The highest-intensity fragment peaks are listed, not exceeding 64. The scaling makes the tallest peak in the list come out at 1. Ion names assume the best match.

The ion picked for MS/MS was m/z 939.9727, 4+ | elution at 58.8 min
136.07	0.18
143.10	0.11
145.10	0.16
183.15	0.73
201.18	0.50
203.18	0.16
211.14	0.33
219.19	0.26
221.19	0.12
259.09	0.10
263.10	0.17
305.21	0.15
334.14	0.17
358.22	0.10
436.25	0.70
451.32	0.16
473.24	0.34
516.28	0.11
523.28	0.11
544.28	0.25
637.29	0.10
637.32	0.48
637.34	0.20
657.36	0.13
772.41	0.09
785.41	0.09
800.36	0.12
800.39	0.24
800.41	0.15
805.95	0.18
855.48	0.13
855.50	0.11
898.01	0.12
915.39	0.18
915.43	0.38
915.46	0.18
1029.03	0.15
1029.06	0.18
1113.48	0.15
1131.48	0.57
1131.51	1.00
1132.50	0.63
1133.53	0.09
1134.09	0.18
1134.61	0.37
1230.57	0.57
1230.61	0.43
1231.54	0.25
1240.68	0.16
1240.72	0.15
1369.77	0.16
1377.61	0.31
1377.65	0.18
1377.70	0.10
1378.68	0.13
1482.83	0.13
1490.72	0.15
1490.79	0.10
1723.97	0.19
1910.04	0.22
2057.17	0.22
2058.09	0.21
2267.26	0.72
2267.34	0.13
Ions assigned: 451.32: y1, 855.48: y5, 1240.68: y9, 1482.83: y11, 805.95: y12++, 1723.97: y13, 898.01: y14++, 1910.04: y15, 637.34: y15+++, 1029.06: y16++, 2267.26: y18, 436.25: b1, 523.28: b2, 637.32: b3, 800.39: b4, 915.43: b5, 1131.48: b7, 1230.57: b8, 1377.61: b9, 1490.72: b10, 1113.48: b7-H2O, 473.24: int. PIFD, 544.28: int. PIFDA, 657.36: int. PIFDAI
Sequences that fit:
- [iTRAQ8plex]-MSNYDTDVFLPIFDAIQLETGARPYSGK[iTRAQ8plex] (prob. 99%)
Monoisotopic mass: 3755.9330 Da | Precursor error: -19.0 ppm | Backbone bonds with an ion: 18 of 27 | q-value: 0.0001 | Observed mass: 3755.862 Da | Order taken from the database: T6-D7, P11-I12, L18-E19, T20-R23, P24-G27

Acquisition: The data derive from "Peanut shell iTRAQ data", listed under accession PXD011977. Sample source (organism): Arachis hypogaea. Conditions of this sample: run type: fraction series; material: shell; extract: high-pH reversed-phase peptide fraction; itraq channels: mixed treatment conditions. Proteolysis was carried out with trypsin. Data were collected on TripleTOF 5600.